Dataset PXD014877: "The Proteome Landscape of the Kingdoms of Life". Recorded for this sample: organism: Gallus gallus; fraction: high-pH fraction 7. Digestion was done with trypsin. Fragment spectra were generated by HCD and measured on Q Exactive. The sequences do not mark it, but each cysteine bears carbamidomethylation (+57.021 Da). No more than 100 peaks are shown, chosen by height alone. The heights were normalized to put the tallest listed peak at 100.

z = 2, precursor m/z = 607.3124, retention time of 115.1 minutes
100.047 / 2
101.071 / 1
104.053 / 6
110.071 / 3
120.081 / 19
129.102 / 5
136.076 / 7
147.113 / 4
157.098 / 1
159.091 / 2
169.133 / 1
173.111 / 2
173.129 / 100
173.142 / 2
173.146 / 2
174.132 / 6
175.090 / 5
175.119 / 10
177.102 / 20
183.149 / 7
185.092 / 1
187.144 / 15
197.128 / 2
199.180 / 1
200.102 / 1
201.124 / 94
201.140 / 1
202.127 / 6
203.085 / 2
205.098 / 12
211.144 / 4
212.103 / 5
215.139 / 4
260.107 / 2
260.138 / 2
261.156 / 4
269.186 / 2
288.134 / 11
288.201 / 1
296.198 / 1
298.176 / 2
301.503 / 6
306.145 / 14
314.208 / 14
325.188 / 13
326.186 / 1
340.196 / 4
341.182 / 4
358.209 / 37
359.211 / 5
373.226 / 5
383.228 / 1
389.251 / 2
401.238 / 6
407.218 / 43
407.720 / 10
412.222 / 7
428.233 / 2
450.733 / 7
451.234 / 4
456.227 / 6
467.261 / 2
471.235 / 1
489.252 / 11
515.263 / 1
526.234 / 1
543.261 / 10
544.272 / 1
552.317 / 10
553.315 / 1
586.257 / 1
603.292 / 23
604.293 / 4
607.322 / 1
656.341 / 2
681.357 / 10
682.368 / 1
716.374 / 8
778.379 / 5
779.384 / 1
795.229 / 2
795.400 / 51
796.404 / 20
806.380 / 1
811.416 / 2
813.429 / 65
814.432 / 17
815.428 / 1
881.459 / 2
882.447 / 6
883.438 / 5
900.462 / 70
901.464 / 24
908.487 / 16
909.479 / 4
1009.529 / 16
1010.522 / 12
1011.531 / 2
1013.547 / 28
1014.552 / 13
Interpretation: GFTINEYTIR - 98%
Monoisotopic mass: 1212.6139 Da | Error: -3.0 ppm | Bond coverage: 8 of 9 | Measured neutral mass: 1212.610 Da | Order not fixed by the main ion series: G1-F2
Fragment assignments: 175.119 y(1), 288.201 y(2), 389.251 y(3), 552.317 y(4), 681.357 y(5), 341.182 y(5)^2+, 795.400 y(6), 908.487 y(7), 1009.529 y(8), 205.098 b(2), 306.145 b(3), 778.379 y(6)-17, 288.134 b(3)-18, 515.263 b(5)-18, 177.102 a(2), 120.081 Imm-F, 136.076 Imm-Y, 553.315 y(4) isotope, 779.384 y(6)-17 isotope, 796.404 y(6) isotope